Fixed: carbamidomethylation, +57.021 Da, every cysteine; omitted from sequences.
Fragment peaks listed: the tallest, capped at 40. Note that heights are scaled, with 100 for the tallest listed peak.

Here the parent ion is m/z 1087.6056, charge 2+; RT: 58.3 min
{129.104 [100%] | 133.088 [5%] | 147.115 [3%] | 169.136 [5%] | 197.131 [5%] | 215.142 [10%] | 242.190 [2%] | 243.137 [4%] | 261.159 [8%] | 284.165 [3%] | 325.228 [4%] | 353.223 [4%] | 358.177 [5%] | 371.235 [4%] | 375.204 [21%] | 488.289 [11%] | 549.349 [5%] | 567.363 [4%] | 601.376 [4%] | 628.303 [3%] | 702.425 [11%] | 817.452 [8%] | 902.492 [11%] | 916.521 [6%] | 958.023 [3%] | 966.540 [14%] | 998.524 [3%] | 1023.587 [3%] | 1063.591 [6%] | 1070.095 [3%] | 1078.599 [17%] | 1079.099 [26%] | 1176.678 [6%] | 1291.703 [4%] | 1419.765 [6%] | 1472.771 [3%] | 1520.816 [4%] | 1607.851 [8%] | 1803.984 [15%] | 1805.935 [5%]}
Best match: EIKPVSTGADLFVDTLINNK
Match confidence: near certain, 99%
Molecular formula: C97H160N24O32
Calculated monoisotopic mass: 2173.1630 Da
Intensity explained: 95%
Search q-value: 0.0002
Observed mass: 2173.197 Da
Order not shown by the fragments: E1-I2, P4-V5, G8-A9
Fragment assignments: y1-H2O 129.104, y1 147.115, PV-CO internal 169.136, PV internal 197.131, a2 215.142, IK internal 242.190, b2 243.137, y2 261.159, PVS internal 284.165, KPV internal 325.228, b3-H2O 353.223, y3-NH3 358.177, b3 371.235, y3 375.204, y4 488.289, b5-H2O 549.349, b5 567.363, y5 601.376, y6 702.425, y7 817.452, y17++ 902.492, y8 916.521, y18-NH3++ 958.023, y18++ 966.540, b10 998.524, y9 1063.591, precursor-H2O++ 1078.599, precursor-NH3++ 1079.099, y10 1176.678, y11 1291.703, y13 1419.765, b14 1472.771, y14 1520.816, y15 1607.851, y17 1803.984

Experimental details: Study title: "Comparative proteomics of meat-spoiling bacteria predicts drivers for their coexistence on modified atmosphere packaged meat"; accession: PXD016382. Sample conditions: material: bacterial cells; medium: meat simulation medium; time: exponential growth phase. Proteolysis was carried out with trypsin. Fragmentation: HCD; instrument: Q Exactive HF-X.